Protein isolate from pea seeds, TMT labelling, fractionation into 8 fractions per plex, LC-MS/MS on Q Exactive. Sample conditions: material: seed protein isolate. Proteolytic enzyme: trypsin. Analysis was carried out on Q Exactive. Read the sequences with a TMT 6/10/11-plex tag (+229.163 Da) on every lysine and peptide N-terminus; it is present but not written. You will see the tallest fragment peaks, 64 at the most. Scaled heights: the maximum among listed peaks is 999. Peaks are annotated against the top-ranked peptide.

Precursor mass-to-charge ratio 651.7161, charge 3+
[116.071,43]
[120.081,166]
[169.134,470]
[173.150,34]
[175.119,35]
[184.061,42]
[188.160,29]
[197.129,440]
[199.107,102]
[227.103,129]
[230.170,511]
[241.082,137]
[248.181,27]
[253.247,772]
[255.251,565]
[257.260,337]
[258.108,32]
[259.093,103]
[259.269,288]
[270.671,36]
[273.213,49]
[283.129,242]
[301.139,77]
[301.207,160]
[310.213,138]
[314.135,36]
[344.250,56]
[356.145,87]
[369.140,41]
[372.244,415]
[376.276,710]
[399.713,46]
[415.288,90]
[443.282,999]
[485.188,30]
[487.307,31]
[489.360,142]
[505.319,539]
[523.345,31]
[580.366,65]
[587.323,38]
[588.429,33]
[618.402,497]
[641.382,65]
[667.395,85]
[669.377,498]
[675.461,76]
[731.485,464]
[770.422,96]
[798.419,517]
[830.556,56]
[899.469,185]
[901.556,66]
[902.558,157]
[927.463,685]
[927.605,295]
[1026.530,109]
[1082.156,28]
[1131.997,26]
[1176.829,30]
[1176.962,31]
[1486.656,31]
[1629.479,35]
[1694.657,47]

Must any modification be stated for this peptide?
No modifications to list.

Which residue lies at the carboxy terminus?
K = lysine.

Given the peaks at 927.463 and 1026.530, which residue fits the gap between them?
A residue mass of 99.068, that of valine (V), matches the observed gap of 99.067.

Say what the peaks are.
169.13,internal VP-CO
197.13,internal VP
199.11,internal PE-CO
227.10,internal PE
230.17,intact tag
241.08,internal EE-H2O
259.09,internal EE
273.21,a1
301.21,b1
310.21,internal PVL
344.25,a2
356.15,internal PEE
372.24,b2
376.28,y1
415.29,a3
443.28,b3
485.19,internal PEEE
487.31,y2-H2O
505.32,y2
618.40,y3
641.38,a5
669.38,b5
731.49,y4
770.42,a6
798.42,b6
830.56,y5
899.47,a7
927.46,b7
927.61,y6
1026.53,b8

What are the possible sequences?
AAAPEEEVPVLLEK, high, 99%

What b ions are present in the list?
b1, b2, b3, b5, b6, b7 and b8.

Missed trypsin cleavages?
No missed cleavages.

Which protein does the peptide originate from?
C2H2-type domain-containing protein (KIW84_011028, A0A9D4YMH2, Pisum sativum), residues 205 to 218.